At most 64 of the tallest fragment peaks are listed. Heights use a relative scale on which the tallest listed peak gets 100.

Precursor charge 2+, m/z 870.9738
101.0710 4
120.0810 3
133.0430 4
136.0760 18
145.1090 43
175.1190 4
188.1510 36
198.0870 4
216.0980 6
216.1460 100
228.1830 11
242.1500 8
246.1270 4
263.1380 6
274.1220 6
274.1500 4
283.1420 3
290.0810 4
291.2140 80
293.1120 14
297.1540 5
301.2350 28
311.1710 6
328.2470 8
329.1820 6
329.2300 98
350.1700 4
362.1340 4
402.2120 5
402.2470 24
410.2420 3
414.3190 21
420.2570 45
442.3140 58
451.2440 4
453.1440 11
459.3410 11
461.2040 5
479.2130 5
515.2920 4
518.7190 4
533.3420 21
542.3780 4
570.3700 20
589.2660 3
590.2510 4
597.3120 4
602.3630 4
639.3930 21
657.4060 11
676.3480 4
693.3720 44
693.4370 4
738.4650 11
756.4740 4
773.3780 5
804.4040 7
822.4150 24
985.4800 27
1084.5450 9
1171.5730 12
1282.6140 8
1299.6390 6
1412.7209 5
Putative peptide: (itraq4)-AILQSVYEC(cam)IEK(itraq4) (secure)
PTMs: an iTRAQ 4-plex tag on the N-terminus, carbamidomethylation on C9 and an iTRAQ 4-plex tag on K12
Chemical formula: C72[13C]6H129N17[15N]2O23S
Bond coverage: 11 of 11
Protein: glycerol kinase (Gykl1, Q8C635)
Observed mass: 1739.933 Da
Order not shown by the fragments: none
Peak annotations: 101.0710 = immonium Q, 133.0430 = immonium C(cam), 136.0760 = immonium Y, 145.1090 = intact tag, 188.1510 = a1, 198.0870 = internal QS-18, 216.0980 = internal QS, 216.1460 = b1, 242.1500 = internal LQ, 246.1270 = internal C(cam)I-28, 263.1380 = internal VY, 274.1220 = internal C(cam)I, 290.0810 = internal EC(cam), 291.2140 = y1, 293.1120 = internal YE, 301.2350 = a2, 311.1710 = internal LQS-18, 329.1820 = internal LQS, 329.2300 = b2, 350.1700 = internal SVY, 402.2470 = y2-18, 414.3190 = a3, 420.2570 = y2, 442.3140 = b3, 453.1440 = internal YEC(cam), 479.2130 = internal SVYE, 533.3420 = y3, 542.3780 = a4, 570.3700 = b4, 639.3930 = b5-18, 657.4060 = b5, 676.3480 = y4-17, 693.3720 = y4, 738.4650 = b6-18, 756.4740 = b6, 804.4040 = y5-18, 822.4150 = y5, 985.4800 = y6, 1084.5450 = y7, 1171.5730 = y8, 1282.6140 = y9-17, 1299.6390 = y9, 1412.7209 = y10

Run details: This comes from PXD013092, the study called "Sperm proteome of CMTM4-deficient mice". The material is from Mus musculus. The sample: material: sperm; itraq mix: Cmtm4 knockout and wild type. Proteins were subjected to digestion with trypsin. Tandem mass spectra were obtained on Q Exactive.